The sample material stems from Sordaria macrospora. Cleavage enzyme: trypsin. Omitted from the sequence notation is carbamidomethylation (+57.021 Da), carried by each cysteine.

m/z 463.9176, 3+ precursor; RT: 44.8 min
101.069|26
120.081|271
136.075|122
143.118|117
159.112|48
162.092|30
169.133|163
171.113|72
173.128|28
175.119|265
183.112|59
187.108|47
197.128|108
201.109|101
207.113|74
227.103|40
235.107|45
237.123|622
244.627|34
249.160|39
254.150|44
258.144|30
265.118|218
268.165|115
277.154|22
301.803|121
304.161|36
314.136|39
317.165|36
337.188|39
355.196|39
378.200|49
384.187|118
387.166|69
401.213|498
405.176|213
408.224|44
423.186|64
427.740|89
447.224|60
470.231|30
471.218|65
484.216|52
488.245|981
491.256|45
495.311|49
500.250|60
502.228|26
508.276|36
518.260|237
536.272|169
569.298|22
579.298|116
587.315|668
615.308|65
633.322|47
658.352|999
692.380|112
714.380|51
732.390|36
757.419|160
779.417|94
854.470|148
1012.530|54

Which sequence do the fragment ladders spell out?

At charge 3+, a precursor m/z of 463.9176 gives a neutral mass of 1388.731 Da.

In the y series, reading runs from the C-terminus and begins at water plus a proton (19.018):
y1 175.119: +156.101 = R
y2 304.161: +129.042 = E
y3 401.213: +97.052 = P
y4 488.245: +87.032 = S
y5 587.315: +99.070 = V
y6 658.352: +71.037 = A
y7 757.419: +99.067 = V
y8 854.470: +97.051 = P
Delta (MH+ - last y): 535.27 = a gap that this step does not resolve

b fragments, read from the N-terminus, starting with one proton (1.007):
b2 265.118: +264.111 = perhaps T + Y (order unknown)
b3 378.200: +113.082 = L/I
b5 536.272: +158.072 = perhaps A + S, or G + T (order unknown)
b6 633.322: +97.050 = P
b7 732.390: +99.068 = V

These singly charged ions give only part of the sequence: [gap 264.111]L[gap 158.072]PVAVSPER. Any L could be I.

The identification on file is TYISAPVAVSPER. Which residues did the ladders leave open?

264.111 = TY (calculated 264.111)
158.072 = SA (calculated 158.069)
Peptide mass: 1388.730 Da (calculated).

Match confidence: 0.99
Peaks accounted for:
m/z 658.352: y6
m/z 488.245: y4
m/z 587.315: y5
m/z 237.123: a2
m/z 401.213: y3
m/z 175.119: y1
m/z 518.260: b5-H2O
m/z 265.118: b2
m/z 536.272: b5
m/z 169.133: internal PV-CO
m/z 757.419: y7
m/z 854.470: y8
m/z 136.075: imm(Y)
m/z 384.187: y3-NH3
m/z 143.118: internal VA-CO
m/z 268.165: internal APV
m/z 197.128: internal PV
m/z 201.109: y3(2+)
m/z 427.740: y8(2+)
m/z 171.113: internal VA
m/z 615.308: b6-H2O
m/z 471.218: y4-NH3
m/z 447.224: b4-H2O
m/z 714.380: b7-H2O
m/z 378.200: b3
m/z 159.112: internal VS-CO
m/z 187.108: internal VS
m/z 633.322: b6
m/z 227.103: internal PE
m/z 314.136: internal SPE
m/z 249.160: internal YI-CO
m/z 355.196: internal SAPV
m/z 304.161: y2
m/z 732.390: b7
m/z 508.276: a5
m/z 244.627: y4(2+)
m/z 258.144: internal AVS
m/z 470.231: y4-H2O
m/z 277.154: internal YI
m/z 569.298: y5-H2O